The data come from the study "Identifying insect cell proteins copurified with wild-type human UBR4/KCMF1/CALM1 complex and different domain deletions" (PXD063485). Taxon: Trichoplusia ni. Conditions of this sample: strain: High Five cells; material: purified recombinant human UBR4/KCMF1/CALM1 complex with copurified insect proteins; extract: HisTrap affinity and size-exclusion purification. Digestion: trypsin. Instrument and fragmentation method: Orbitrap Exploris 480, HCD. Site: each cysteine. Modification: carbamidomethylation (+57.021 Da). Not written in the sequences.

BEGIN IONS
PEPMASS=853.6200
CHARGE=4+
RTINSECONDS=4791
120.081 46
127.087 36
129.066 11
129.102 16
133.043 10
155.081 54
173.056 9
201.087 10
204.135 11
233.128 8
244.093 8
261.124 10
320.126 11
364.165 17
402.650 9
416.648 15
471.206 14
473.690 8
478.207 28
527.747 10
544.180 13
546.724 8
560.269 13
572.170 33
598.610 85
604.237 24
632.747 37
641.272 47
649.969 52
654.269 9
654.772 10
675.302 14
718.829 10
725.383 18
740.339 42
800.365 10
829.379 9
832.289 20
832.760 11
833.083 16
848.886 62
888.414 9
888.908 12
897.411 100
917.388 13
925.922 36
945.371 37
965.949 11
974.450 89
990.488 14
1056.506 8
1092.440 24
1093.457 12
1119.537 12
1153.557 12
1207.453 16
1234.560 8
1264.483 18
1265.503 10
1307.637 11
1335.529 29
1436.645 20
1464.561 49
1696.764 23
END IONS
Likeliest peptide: CCNHPYLFDGAEPGPPYTTDEHLVYNCGK
Estimated confidence: confident, 99%
Next best: none
Modifications: only the fixed ones
Precursor error: +2.3 ppm
Explained intensity: 86%
Bond coverage: 21 of 28
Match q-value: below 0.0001
Protein match: Chromatin-remodeling complex ATPase chain Iswi isoform X1 (LOC113508326, A0A7E5X3T9)
Measured neutral mass: 3410.451 Da
Fragment annotation: 120.081 (Imm-F), 127.087 (internal PG-CO), 129.066 (internal GA), 129.102 (y1-H2O), 133.043 (a1), 155.081 (internal PG), 173.056 (internal DG), 201.087 (internal AE), 204.135 (y2), 233.128 (internal PY-CO), 244.093 (internal DGA), 261.124 (internal PY), 320.126 (internal FDG), 364.165 (y3), 416.648 (b6^2), 478.207 (y4), 544.180 (a4), 546.724 (b8^2), 560.269 (y9^2), 572.170 (b4), 598.610 (y15^3), 604.237 (b9^2), 632.747 (b10^2), 641.272 (y5), 649.969 (y17^3), 675.302 (internal PPYTTD), 718.829 (y12^2), 740.339 (y6), 800.365 (y13^2), 832.289 (b6), 848.886 (y14^2), 888.414 (y15-H2O^2), 888.908 (y15-NH3^2), 897.411 (y15^2), 925.922 (y16^2), 945.371 (b7), 974.450 (y17^2), 990.488 (y8), 1092.440 (b8), 1119.537 (y9), 1234.560 (y10), 1264.483 (b10), 1335.529 (b11), 1436.645 (y12), 1464.561 (b12), 1696.764 (y14)